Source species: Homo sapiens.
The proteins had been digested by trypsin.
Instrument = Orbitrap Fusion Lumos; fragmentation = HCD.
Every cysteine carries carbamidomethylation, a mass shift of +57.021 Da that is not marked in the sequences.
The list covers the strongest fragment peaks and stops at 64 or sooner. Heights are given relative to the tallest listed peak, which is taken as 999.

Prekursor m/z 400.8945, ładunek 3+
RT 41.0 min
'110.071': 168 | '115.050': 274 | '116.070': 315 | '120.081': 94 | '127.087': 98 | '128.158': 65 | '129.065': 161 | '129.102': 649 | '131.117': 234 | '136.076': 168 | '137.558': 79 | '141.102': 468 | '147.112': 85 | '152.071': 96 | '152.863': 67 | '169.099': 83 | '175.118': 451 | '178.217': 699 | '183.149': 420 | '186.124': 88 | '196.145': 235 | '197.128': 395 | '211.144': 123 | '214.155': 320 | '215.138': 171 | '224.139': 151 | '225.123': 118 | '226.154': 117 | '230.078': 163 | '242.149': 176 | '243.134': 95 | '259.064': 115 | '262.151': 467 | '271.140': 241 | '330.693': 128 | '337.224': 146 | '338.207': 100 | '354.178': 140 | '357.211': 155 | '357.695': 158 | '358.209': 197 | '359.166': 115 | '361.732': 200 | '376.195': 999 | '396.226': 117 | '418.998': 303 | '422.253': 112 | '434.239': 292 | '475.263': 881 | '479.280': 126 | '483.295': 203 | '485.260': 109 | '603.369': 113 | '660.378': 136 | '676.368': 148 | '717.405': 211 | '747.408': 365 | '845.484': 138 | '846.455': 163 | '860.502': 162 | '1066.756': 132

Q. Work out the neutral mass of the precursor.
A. Neutral mass: 1199.662 Da; formula: (m/z − 1.00728) × 3.

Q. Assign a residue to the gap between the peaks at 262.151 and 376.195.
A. The interval measures 114.044 and matches asparagine (N), residue mass 114.043.

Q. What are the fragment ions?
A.
- 175.12: y1
- 214.16: a2
- 224.14: b2-H2O
- 225.12: b2-NH3
- 242.15: b2
- 262.15: y2
- 337.22: b3-H2O
- 338.21: b3-NH3
- 358.21: y8+++
- 359.17: y3-NH3
- 376.20: y3
- 475.26: y4
- 717.41: y5
- 846.46: y6

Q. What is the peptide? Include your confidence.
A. QILEK[+114.0429]VNSR - 99%